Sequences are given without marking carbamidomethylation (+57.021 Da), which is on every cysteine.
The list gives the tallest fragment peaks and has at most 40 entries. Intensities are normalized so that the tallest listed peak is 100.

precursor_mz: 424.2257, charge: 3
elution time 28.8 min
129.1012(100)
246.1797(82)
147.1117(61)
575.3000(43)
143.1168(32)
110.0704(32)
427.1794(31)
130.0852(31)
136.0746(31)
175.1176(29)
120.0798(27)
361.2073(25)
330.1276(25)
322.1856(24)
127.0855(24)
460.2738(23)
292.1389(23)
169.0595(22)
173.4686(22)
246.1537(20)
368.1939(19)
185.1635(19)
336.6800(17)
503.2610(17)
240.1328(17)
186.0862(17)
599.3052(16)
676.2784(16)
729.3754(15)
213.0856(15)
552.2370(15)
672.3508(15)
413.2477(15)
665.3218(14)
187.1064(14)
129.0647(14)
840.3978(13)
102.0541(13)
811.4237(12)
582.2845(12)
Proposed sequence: GQKVEGPDVDVK, probability 99%
Elemental formula: C54H91N15O20
Error: -1.0 ppm
Explained intensity: 59%
Measured neutral mass: 1269.655 Da
Peak labels:
129.1012(100) "y1-H2O"
246.1797(82) "y2"
147.1117(61) "y1"
575.3000(43) "y5"
143.1168(32) "unknown"
110.0704(32) "unknown"
427.1794(31) "int. PDVD"
130.0852(31) "y1-NH3"
136.0746(31) "unknown"
175.1176(29) "unknown"
120.0798(27) "unknown"
361.2073(25) "y3"
330.1276(25) "int. DVD"
322.1856(24) "unknown"
127.0855(24) "unknown"
460.2738(23) "y4"
292.1389(23) "unknown"
169.0595(22) "b2-NH3"
173.4686(22) "unknown"
246.1537(20) "unknown"
368.1939(19) "unknown"
185.1635(19) "unknown"
336.6800(17) "y6²⁺"
503.2610(17) "unknown"
240.1328(17) "unknown"
186.0862(17) "b2"
599.3052(16) "b6"
676.2784(16) "unknown"
729.3754(15) "y7"
213.0856(15) "int. PD"
552.2370(15) "unknown"
672.3508(15) "y6"
413.2477(15) "b4"
665.3218(14) "unknown"
187.1064(14) "unknown"
129.0647(14) "unknown"
840.3978(13) "y8-H2O"
102.0541(13) "imm(E)"
811.4237(12) "unknown"
582.2845(12) "b6-NH3"

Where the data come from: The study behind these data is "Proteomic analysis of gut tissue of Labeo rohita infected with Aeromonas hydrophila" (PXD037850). Sample source (organism): Labeo rohita. Recorded for this sample: material: intestine tissue; treatment: vehicle (PBS injection); time: 48 hours post infection. Peptides were produced with trypsin as the protease. Data were collected with HCD fragmentation on Orbitrap Fusion.